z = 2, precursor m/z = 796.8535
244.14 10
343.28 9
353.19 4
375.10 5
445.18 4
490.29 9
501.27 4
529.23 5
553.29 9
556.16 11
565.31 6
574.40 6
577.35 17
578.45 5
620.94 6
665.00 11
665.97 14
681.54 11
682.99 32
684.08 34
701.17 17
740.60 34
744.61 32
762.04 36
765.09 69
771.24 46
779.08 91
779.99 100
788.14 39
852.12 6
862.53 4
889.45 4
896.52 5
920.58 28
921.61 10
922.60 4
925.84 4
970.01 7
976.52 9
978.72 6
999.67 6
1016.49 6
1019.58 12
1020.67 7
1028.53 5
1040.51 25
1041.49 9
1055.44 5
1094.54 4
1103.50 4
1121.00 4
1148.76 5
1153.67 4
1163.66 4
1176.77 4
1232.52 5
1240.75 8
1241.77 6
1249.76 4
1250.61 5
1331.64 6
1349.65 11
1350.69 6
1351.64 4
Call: [+27.9949]-EASEEVDDLSM[+15.9949]VPK [probable]
Formula: C65H105N15O29S | Error: +0.1 ppm | Cleavages seen: 8 of 13 | Taxon: Saccharomyces cerevisiae
What each peak is: {"y2": 244.14, "y3": 343.28, "y4": 490.29, "y5": 577.35, "y8": 920.58, "y9": 1019.58, "y10": 1148.76, "y12^2": 682.99, "b4": 445.18, "b5": 574.40, "b9": 1016.49, "b10": 1103.50, "b11": 1250.61, "b12": 1349.65, "b5-H2O": 556.16, "b11-H2O": 1232.52, "b12-H2O": 1331.64, "p-H2O^2": 788.14, "y5 isotope": 578.45, "y8 isotope": 921.61, "y9 isotope": 1020.67, "b12 isotope": 1350.69}

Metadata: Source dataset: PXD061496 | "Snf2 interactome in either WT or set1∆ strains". The material is from Saccharomyces cerevisiae. The study asks whether the histone H3K4 methyltransferase complex SET1C/COMPASS interacts with and methylates the SWI/SNF remodeler subunit Snf2 in vivo. GFP-tagged Snf2 was affinity-purified with GFP nanobodies from wild-type and set1 deletion yeast strains (three biological replicates each, plus untagged controls), and co-purifying proteins and modifications were identified by LC-MS/MS. Experimental condition: material: Snf2-GFP affinity purification; extract: GFP nanobody pull-down, in-gel trypsin digest. Proteins were digested with trypsin. The data come from Orbitrap Fusion. The fragment scans are low resolution (about ±0.5 m/z).